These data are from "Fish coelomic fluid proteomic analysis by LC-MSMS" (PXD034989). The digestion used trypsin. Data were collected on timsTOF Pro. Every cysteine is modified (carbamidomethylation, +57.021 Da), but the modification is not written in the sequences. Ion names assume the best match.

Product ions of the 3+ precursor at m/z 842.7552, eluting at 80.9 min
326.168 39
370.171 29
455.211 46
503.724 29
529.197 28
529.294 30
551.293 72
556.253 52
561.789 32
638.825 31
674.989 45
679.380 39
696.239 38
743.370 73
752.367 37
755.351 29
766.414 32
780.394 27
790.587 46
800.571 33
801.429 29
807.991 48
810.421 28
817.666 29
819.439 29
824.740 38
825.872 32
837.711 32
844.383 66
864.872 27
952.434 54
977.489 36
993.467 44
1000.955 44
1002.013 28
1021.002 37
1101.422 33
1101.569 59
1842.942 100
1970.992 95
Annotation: 801.429 is y14^2, 1842.942 is y17 +PGS, 1970.992 is y18 +Q, 455.211 is b4, 556.253 is b5 +T, 977.489 is y18-NH3^2, 370.171 is int(QPGS)
Top hit: [Gln->pyro-Glu]-QTELTQPGSM[Oxidation]ILQPGQPLTLSCK 60%